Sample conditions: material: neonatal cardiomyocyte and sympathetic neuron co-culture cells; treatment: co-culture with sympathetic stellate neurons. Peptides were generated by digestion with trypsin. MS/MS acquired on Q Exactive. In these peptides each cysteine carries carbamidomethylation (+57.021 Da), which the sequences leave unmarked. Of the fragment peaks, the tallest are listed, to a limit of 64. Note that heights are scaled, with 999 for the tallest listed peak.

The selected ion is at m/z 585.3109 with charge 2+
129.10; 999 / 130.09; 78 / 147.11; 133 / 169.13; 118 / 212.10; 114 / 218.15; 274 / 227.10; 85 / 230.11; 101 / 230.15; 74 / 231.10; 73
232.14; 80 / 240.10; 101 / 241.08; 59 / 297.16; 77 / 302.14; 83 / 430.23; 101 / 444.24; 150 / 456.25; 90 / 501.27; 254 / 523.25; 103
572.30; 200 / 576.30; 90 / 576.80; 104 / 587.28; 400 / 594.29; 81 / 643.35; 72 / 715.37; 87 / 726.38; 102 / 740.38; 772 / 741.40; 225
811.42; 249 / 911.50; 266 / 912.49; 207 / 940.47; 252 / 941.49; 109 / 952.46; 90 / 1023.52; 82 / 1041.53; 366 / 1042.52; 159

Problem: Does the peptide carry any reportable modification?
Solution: No, nothing to report.

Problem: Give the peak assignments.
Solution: y1 +K 147.11, y2 +A 218.15, y4 +PE 444.24, y5 +G 501.27, y6 +A 572.30, y7 +A 643.35, y8 +P 740.38, y9 +A 811.42, y10 +E 940.47, y11 +T 1041.53, b2 +KT 230.15, b4 +EA 430.23, b8 726.38, b10 +PE 952.46, b11 +A 1023.52, y1-H2O 129.10, y1-NH3 130.09, prec-H2O²⁺ 576.30, prec-NH3²⁺ 576.80, PE internal 227.10, TE internal 231.10, PAAG internal 297.16, TEA internal 302.14, PAAGPE internal 523.25

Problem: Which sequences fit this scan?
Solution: KTEAPAAGPEAK (confidence 0.99)

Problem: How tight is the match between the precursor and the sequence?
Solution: Against the calculated m/z of 585.3117, the error is -1.3 ppm.

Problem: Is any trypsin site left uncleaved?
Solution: The number of missed sites is 1: after K1.

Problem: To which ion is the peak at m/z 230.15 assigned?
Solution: The peak at m/z 230.15 comes from b2, that is, the first 2 residues (KT), charge 1+.